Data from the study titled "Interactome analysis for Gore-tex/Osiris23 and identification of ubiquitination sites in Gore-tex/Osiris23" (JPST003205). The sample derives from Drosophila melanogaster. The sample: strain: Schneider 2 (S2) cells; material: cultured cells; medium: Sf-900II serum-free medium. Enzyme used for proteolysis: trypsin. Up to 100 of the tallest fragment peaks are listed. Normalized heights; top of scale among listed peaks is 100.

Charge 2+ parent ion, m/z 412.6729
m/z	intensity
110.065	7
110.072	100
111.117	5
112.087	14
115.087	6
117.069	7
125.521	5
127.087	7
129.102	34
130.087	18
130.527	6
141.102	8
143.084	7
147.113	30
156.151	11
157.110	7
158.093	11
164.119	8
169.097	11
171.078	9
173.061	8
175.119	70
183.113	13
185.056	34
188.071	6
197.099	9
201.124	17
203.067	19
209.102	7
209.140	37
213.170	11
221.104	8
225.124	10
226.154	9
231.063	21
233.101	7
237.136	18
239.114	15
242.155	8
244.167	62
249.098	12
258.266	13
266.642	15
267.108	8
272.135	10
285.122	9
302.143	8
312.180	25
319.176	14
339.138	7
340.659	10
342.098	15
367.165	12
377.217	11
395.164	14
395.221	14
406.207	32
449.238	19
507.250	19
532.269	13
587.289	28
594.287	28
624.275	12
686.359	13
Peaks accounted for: 175.119 is y1; 406.207 is y4; 594.287 is y6; 231.063 is b2; 507.250 is y5; 203.067 is a2; 319.176 is y3; 112.087 is imm R-NH3; 158.093 is y1-NH3; 302.143 is y3-NH3; 157.110 is y1-H2O
Possible sequences: {"DDSTSGSR": "99%"}
Chemical formula: C29H49N11O17 | Calculated mass: 823.3308 Da | Explained intensity: 23% | Bonds covered: 5 of 7 | Protein: Ciz1 zinc finger protein, isoform A (Ciz1, Q9VT61) | Location: 168-175 | Order not shown by the fragments: G6-S7